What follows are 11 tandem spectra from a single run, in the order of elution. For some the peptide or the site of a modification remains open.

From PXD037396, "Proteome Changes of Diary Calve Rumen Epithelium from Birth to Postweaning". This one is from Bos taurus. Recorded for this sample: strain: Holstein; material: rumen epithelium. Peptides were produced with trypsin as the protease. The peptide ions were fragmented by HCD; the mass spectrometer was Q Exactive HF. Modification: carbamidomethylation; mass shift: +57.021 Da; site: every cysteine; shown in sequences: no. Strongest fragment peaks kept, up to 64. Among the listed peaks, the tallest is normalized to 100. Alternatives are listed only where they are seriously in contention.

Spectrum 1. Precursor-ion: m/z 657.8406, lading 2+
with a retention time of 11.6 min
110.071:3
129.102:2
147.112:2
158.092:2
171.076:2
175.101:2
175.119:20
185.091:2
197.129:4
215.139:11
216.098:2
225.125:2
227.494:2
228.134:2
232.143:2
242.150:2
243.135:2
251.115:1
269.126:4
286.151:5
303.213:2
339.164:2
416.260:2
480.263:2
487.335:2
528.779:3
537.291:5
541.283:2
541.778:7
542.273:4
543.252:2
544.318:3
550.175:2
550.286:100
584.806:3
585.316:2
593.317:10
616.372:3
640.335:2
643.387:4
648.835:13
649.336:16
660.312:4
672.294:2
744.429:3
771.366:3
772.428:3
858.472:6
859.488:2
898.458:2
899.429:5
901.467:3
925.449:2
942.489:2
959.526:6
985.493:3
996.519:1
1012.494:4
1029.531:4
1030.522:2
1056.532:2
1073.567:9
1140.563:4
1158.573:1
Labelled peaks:
y1 +R 175.119
y3 +LQ 416.260
y4 +Q 544.318
y5 +V 643.387
y6 +E 772.428
y7 +E 901.467
y8 +Q 1029.531
y9^2+ +R 593.317
b2 +ER 286.151
b4 +QE 543.252
b5 +E 672.294
b6 +V 771.366
b7 +Q 899.429
b8 +L 1012.494
b9 +Q 1140.563
y1-17 158.092
y9-17^2+ 584.806
b2-17 269.126
p-18^2+ 648.835
p-17^2+ 649.336
Sequence: ERQEEVQLQR 99%

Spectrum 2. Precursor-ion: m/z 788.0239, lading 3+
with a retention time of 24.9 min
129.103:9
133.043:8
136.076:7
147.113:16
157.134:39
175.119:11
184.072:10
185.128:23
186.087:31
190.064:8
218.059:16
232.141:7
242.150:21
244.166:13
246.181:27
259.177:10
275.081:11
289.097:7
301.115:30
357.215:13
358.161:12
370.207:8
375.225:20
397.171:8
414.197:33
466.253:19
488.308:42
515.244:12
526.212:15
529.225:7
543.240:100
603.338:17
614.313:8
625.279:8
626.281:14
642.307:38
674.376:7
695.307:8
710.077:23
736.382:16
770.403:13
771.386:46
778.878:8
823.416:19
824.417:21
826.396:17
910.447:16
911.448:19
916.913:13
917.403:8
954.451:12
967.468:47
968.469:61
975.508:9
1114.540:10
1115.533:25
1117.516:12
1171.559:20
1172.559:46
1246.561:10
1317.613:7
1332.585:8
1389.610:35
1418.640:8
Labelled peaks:
y1 +R 175.119
y2 +G 232.141
y4 +PH 466.253
y5 +C 626.281
y7 +SL 826.396
y8 +Q 954.451
y9 +Y 1117.516
y10 +E 1246.561
y11 +A 1317.613
y12 +T 1418.640
y16^2+ 916.913
b2 +IQ 242.150
b3 +Q 370.207
C(cam) immonium 133.043
Y immonium 136.076
Sequence: IQQCPSTETAEYQSLCPHGR 90%

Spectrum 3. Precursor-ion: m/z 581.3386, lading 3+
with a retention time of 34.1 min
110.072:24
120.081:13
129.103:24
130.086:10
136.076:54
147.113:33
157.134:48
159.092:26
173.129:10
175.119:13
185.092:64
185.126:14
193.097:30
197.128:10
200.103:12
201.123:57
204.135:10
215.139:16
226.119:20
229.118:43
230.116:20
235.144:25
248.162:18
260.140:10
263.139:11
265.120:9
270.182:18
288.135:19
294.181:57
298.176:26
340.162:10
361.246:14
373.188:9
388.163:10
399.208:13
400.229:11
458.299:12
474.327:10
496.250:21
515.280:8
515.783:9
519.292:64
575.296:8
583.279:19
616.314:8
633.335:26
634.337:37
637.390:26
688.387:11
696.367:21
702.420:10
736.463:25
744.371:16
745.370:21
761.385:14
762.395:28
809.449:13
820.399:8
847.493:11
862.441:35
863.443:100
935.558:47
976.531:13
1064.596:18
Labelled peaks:
y1 +K 147.113
y2 +T 248.162
y3 +L 361.246
y4 +P 458.299
y6 +PF 702.420
b2 +AI 185.126
y1-18 129.103
y1-17 130.086
y5-18^2+ 294.181
a2 157.134
int. SYH 388.163
H immonium 110.072
F immonium 120.081
Y immonium 136.076
Sequence: AISYHLVQKPFPLTK 90%

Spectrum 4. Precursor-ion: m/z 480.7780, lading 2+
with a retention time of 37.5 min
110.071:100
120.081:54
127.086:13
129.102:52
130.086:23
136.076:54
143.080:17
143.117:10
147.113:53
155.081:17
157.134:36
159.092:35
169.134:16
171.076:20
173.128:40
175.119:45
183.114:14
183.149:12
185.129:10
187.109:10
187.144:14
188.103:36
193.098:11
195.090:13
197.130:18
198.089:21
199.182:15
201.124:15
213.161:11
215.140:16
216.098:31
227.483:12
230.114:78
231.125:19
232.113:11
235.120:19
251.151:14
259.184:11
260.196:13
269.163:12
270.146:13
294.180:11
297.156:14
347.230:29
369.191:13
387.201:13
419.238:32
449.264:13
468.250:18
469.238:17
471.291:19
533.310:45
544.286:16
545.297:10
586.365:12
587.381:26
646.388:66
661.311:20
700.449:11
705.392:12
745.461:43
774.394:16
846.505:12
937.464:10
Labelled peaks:
y1 +K 147.113
y2 +I 260.196
y3 +S 347.230
y4 +W 533.310
y5 +I 646.388
y6 +V 745.461
y7 +T 846.505
b2 +NT 216.098
y1-18 129.102
y1-17 130.086
b2-18 198.089
b3-18 297.156
a2 188.103
int. IWS-18 369.191
int. IWS 387.201
W immonium 159.092
Sequence: NTVIWSIK 99%

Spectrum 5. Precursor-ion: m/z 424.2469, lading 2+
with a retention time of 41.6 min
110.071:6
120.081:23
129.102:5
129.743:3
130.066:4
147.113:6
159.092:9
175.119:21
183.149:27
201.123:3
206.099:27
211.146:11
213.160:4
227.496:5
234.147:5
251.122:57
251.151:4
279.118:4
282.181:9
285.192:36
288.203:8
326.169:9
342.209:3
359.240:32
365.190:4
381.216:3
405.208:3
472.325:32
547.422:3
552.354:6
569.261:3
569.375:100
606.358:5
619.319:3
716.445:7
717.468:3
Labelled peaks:
y1 +R 175.119
y2 +I 288.203
y3 +A 359.240
y4 +I 472.325
y5 +P 569.375
y5^2+ 285.192
y6 +F 716.445
b2 +MF 279.118
y5-17 552.354
a2 251.122
int. PIA 282.181
F immonium 120.081
Sequence: MFPIAIR 99%

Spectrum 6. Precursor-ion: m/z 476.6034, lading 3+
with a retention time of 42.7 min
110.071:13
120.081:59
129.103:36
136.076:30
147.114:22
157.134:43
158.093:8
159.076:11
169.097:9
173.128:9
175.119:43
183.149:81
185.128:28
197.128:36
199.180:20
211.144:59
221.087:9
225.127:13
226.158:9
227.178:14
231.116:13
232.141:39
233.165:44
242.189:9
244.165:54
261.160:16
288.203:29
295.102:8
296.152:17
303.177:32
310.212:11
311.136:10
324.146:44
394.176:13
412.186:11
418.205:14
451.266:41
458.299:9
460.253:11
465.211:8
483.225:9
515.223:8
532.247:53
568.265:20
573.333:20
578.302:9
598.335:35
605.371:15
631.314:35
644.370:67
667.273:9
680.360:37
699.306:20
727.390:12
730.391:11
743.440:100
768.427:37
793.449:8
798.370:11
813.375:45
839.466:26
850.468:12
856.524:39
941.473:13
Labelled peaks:
y1 +K 147.114
y7 813.375
y8 +K 941.473
b2 +LF 261.160
b8 856.524
y1-18 129.103
y6-17 699.306
a2 233.165
F immonium 120.081
Y immonium 136.076
Sequence: LFIIKPSGFYDK 90%

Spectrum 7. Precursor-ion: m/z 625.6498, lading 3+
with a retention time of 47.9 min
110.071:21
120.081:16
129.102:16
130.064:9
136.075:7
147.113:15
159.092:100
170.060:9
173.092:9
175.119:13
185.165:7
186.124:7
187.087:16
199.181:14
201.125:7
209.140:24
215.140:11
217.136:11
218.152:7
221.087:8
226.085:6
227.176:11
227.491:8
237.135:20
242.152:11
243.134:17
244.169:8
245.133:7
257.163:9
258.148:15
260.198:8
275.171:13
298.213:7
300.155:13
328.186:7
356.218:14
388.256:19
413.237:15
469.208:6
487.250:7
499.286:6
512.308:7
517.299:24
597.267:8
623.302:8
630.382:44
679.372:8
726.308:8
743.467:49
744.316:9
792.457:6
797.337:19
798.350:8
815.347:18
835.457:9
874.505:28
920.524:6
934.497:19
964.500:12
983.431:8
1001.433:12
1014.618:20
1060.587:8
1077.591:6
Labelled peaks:
y1 +K 147.113
y2 +Q 275.171
y3 +L 388.256
y4 +E 517.299
y5 +I 630.382
y6 +L 743.467
y7 +M 874.505
y8 +W 1060.587
b6 744.316
b7 +A 815.347
b8 +W 1001.433
y1-18 129.102
y2-18 257.163
y2-17 258.148
y4-18 499.286
b2-18 226.085
b4-18 469.208
b5-18 597.267
b6-18 726.308
b7-18 797.337
b8-18 983.431
int. LI-28 199.181
int. IE-28 215.140
int. ML-28 217.136
int. LI 227.176
int. LQ 242.152
int. IE 243.134
int. ML 245.133
int. LIE 356.218
W immonium 159.092
Sequence: ENDKQEAWMLIELQK 99%

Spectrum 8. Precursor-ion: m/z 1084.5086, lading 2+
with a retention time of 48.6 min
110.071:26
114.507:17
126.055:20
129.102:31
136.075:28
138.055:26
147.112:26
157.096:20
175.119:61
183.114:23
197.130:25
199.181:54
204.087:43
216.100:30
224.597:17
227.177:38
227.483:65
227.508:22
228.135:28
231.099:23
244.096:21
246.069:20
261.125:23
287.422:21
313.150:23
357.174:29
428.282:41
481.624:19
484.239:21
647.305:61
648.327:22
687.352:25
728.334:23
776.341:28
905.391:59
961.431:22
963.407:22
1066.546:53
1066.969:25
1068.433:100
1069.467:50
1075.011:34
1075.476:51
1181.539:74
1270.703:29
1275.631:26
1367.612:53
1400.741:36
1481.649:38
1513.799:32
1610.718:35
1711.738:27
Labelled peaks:
y1 +K 147.112
y6 647.305
y7 +E 776.341
y8 +E 905.391
y9 +Y 1068.433
y10 +L 1181.539
y11 +W 1367.612
y12 +N 1481.649
y13 +E 1610.718
y14 +T 1711.738
b2 +LL 227.177
b6 687.352
y1-18 129.102
a2 199.181
Y immonium 136.075
Sequence: LLTETENWLYEEGEDQAK 99%

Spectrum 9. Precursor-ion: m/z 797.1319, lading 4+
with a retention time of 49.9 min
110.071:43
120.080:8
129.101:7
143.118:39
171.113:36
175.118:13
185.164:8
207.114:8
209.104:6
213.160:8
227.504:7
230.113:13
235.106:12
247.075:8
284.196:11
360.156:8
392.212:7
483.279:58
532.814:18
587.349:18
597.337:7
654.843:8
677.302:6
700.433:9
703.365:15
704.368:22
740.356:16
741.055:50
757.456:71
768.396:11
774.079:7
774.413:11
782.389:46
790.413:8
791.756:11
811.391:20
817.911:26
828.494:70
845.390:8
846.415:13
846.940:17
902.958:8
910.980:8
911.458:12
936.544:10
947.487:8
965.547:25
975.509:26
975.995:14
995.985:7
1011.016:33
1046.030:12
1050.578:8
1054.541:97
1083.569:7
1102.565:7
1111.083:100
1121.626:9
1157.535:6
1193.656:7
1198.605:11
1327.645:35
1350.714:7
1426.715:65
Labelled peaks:
y4 392.212
y7 +GQY 740.356
y8 +A 811.391
y13 1350.714
b6 677.302
b8 +PA 845.390
y1-18 129.101
H immonium 110.071
F immonium 120.080
Sequence: FGTFHSPALEDADFDGKPMVLVAGQYSTGK 60%
Likely interfering peptide: AVLSAEQLRDDEVHAGLGELLR, charge 3, m/z 797.76; its peaks: b2 171.113, y1 175.118, b3 284.196, y5 587.349, y6 700.433, y7 757.456, y8 828.494, y9 965.547, b10 1083.569, y11 1193.656, b11 1198.605, b12 1327.645, b13 1426.715

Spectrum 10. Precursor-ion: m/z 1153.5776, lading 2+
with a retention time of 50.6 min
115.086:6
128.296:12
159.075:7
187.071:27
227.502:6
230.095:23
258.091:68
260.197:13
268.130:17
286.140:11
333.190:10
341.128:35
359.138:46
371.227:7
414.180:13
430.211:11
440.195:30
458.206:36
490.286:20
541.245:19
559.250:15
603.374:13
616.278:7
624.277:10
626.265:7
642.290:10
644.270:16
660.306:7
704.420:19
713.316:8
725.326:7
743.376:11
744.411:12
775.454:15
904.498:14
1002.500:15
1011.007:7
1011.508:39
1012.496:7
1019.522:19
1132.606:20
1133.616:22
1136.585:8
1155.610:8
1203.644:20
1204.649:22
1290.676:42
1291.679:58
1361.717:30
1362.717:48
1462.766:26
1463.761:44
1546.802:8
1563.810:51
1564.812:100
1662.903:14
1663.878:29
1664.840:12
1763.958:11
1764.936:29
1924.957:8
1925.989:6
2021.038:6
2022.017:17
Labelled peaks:
y2 +LK 260.197
y4 +TE 490.286
y5 +L 603.374
y6 +T 704.420
y7 +A 775.454
y8 +E 904.498
y9 +D 1019.522
y10 +L 1132.606
y11 +A 1203.644
y12 +S 1290.676
y13 +A 1361.717
y14 +T 1462.766
y15 +T 1563.810
y19^2+ 1011.007
b2 +GE 187.071
b3 +V 286.140
b6 +PCT 644.270
y3-18 371.227
y9-17 1002.500
b3-18 268.130
b6-18 626.265
b7-18 725.326
a2 159.075
a6 616.278
int. PCT-18 341.128
int. PCT 359.138
int. VPCT 458.206
int. PCTVT 559.250
int. PCTVTT 660.306
y10 iso1 1133.616
y11 iso1 1204.649
y12 iso1 1291.679
y13 iso1 1362.717
y14 iso1 1463.761
Sequence: GEVPCTVTTASALDEATLTELK 99%

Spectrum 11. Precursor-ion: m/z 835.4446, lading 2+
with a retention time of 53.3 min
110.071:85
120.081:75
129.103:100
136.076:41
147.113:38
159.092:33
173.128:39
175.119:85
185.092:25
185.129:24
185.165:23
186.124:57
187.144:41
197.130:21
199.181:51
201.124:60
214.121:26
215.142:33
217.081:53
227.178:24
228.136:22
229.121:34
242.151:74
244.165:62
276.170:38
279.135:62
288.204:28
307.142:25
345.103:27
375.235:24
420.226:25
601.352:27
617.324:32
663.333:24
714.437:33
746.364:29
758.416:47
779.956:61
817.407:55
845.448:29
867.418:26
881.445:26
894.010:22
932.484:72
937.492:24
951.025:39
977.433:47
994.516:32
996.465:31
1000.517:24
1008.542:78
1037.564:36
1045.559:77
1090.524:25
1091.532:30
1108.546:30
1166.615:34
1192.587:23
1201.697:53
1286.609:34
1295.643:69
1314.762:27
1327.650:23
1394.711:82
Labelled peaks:
y1 +R 175.119
y2 +L 288.204
y9 1037.564
y10 +E 1166.615
y11 +E 1295.643
y12 +V 1394.711
b2 +FK 276.170
b3 +V 375.235
b10-18 1192.587
F immonium 120.081
Y immonium 136.076
Sequence: FKVEESYDLVATLR 90%